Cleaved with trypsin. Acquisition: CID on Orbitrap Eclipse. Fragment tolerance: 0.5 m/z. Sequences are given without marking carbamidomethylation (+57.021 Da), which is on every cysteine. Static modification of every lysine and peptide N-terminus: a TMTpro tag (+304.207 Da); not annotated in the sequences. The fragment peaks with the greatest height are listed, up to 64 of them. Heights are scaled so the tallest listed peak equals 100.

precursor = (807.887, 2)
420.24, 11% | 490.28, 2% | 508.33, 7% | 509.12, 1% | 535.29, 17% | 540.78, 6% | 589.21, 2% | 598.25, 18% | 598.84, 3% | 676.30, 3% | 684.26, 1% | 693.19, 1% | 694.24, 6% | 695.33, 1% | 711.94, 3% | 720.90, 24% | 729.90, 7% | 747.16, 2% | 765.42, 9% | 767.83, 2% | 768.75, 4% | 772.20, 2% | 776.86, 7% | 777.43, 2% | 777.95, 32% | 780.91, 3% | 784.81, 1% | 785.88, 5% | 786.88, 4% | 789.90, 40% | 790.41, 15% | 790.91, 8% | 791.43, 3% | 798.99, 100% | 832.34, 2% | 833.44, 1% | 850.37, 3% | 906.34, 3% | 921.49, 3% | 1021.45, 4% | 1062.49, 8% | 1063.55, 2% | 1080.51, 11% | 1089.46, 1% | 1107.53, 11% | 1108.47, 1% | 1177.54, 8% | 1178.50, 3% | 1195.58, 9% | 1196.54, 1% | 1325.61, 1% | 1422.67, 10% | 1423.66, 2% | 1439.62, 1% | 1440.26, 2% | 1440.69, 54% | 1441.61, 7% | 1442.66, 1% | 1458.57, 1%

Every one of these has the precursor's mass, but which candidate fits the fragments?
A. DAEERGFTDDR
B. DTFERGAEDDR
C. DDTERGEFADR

C; DDTERGEFADR. Match counts for b and y ions: 6 for A, 6 for B and 16 for C.

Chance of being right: 0.99
Peak annotations: {"420.24": "b1+", "508.33": "y4+", "535.29": "b2+", "540.78": "y9++", "598.25": "y10++", "676.30": "y6-H2O+", "694.24": "y6+", "695.33": "y6+ iso1", "720.90": "b10++", "765.42": "b4+", "798.99": "p-H2O++", "832.34": "y7-H2O+", "850.37": "y7+", "921.49": "b5+", "1062.49": "y9-H2O+", "1080.51": "y9+", "1107.53": "b7+", "1108.47": "b7+ iso1", "1177.54": "y10-H2O+", "1195.58": "y10+", "1196.54": "y10+ iso1", "1325.61": "b9+", "1422.67": "b10-H2O+", "1440.69": "b10+", "1441.61": "b10+ iso1"}